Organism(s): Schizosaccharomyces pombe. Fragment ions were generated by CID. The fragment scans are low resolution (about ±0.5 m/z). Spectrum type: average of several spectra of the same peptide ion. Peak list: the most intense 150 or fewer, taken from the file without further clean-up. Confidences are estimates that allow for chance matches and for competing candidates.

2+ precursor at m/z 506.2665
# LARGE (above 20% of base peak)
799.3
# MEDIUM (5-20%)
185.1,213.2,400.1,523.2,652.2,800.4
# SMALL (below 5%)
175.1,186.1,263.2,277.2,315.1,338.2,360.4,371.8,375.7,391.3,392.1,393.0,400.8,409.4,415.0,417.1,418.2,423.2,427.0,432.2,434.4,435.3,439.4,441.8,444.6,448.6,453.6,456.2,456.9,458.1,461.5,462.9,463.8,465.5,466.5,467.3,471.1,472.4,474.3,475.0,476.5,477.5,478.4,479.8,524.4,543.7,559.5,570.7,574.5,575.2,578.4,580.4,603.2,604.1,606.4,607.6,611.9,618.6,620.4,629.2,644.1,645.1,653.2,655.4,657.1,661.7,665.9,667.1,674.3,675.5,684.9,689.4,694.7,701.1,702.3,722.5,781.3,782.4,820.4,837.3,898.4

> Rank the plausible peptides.
  IVFENAYR (confident, 99%)

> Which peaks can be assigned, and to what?
ion	m/z
y2	338.2
y3	409.4
y4	523.2
y5	652.2
y6	799.3
y6 2+	400.1
y7	898.4
b2	213.2
a2	185.1
y5 13C	653.2
y6 13C	800.4

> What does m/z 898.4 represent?
Ion: y7. m/z: 898.4. Corresponds to the last 7 residues (VFENAYR), charge 1+.